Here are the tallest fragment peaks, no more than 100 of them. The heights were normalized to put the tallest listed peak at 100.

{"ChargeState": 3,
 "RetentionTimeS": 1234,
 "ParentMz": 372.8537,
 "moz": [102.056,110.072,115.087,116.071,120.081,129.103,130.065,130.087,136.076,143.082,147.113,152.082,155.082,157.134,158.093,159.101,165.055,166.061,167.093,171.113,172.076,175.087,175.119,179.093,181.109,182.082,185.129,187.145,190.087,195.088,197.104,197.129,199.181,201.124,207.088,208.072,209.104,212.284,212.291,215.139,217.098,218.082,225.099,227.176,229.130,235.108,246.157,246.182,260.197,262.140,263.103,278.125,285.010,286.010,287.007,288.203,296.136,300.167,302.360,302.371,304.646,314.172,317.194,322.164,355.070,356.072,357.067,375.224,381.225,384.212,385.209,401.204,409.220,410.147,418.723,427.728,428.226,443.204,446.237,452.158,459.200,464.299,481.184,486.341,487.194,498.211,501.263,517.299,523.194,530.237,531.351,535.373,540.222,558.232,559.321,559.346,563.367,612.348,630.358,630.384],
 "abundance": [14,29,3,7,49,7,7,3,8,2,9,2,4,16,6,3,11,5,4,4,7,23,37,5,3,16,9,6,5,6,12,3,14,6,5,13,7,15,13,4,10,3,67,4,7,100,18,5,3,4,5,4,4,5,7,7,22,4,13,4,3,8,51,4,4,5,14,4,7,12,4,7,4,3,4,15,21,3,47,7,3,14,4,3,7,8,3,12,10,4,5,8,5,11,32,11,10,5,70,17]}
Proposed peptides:
#1 DFSHAIEAAR (high, 99%)
Chemical formula: C48H73N15O16; Calculated mass: 1115.5360 Da; Precursor mass error: +2.9 ppm; Share of listed intensity explained: 63%; Cleavages seen: 9 of 9; From protein: Uncharacterized protein (JBJ86_13620, A0AAN5PJ70); Location: 57-66; Taxon: Legionella pneumophila; Order taken from the database: none
Fragment ions: 175.12 = y1, 246.16 = y2, 317.19 = y3, 159.10 = y3++, 446.24 = y4, 559.32 = y5, 630.36 = y6, 384.21 = y7++, 427.73 = y8++, 501.26 = y9++, 263.10 = b2, 487.19 = b4, 558.23 = b5, 158.09 = y1-NH3, 229.13 = y2-NH3, 300.17 = y3-NH3, 428.23 = y4-H2O, 612.35 = y6-H2O, 418.72 = y8-H2O++, 540.22 = b5-H2O, 235.11 = a2, 459.20 = a4, 530.24 = a5, 115.09 = internal-AA-CO, 143.08 = internal-AA, 157.13 = internal-AI-CO, 181.11 = internal-HA-CO, 185.13 = internal-AI, 197.10 = internal-SH-CO, 207.09 = internal-SH-H2O, 209.10 = internal-HA, 225.10 = internal-SH, 278.13 = internal-SHA-H2O, 296.14 = internal-SHA, 314.17 = internal-AIE, 385.21 = internal-AIEA, 409.22 = internal-SHAI, 443.20 = internal-FSHA, 102.06 = imm(E), 110.07 = imm(H), 120.08 = imm(F)

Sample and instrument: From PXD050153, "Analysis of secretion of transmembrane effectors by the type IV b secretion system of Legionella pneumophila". Source species: Legionella pneumophila. The protease here was trypsin. These are HCD spectra acquired on Q Exactive.